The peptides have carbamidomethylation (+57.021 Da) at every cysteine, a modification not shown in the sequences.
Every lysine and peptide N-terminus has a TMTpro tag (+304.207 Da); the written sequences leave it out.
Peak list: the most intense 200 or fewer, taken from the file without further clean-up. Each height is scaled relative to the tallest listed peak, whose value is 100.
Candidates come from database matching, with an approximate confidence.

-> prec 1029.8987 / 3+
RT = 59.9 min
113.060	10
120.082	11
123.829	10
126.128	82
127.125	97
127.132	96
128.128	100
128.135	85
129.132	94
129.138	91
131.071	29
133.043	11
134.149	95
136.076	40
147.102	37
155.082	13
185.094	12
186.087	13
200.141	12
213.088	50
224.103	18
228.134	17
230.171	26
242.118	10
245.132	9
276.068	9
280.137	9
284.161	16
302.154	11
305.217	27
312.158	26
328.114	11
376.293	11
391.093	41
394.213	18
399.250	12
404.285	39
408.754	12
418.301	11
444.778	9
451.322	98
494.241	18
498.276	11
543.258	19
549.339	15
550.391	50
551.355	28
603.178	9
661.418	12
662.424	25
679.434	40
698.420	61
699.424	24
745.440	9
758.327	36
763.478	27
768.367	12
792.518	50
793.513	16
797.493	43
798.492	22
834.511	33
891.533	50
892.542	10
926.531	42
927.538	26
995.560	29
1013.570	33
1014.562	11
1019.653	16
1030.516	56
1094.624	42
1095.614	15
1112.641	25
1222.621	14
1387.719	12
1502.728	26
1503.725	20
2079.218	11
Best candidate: VFFVESVCDDPDVIAANILEVK 0.99
Modified residues: only the fixed ones; Formula: C128[13C]14H225N27[15N]4O42S; Theoretical neutral mass: 3086.6495 Da; Bond coverage: 13 of 21; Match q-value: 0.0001; Precursor neutral mass: 3086.674 Da; Order taken from the database: C8-D10, P11-A16, N17-I18
Labelled peaks:
* 128.128 = reporter ion
* 451.322 = y1+
* 127.125 = reporter ion
* 127.132 = reporter ion
* 134.149 = reporter ion
* 129.132 = reporter ion
* 129.138 = reporter ion
* 128.135 = reporter ion
* 126.128 = reporter ion
* 698.420 = b3+
* 213.088 = internal DP
* 550.391 = y2+
* 792.518 = y4+
* 797.493 = b4+
* 1094.624 = b7-H2O+
* 926.531 = b5+
* 391.093 = internal CDD
* 679.434 = y3+
* 404.285 = b1+
* 1013.570 = b6+
* 995.560 = b6-H2O+
* 551.355 = b2+
* 305.217 = intact tag
* 927.538 = b5+ iso1
* 1502.728 = b10+
* 312.158 = internal PDV
* 1112.641 = b7+
* 699.424 = b3+ iso1
* 798.492 = b4+ iso1
* 1503.725 = b10+ iso1
* 394.213 = internal FFV
* 228.134 = internal NI
* 1019.653 = y6+
* 186.087 = internal AN
* 185.094 = internal DP-CO
* 661.418 = y3-H2O+
* 200.141 = internal NI-CO
* 376.293 = a1+
* 133.043 = imm. C(cam)
* 328.114 = internal DDP
* 120.082 = imm. F
* 276.068 = internal CD

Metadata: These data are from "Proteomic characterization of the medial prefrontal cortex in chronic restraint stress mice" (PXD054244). Taxon: Mus musculus. Sample details: material: medial prefrontal cortex. Enzyme used for proteolysis: trypsin. Measurements were performed with Orbitrap Fusion Lumos as the instrument.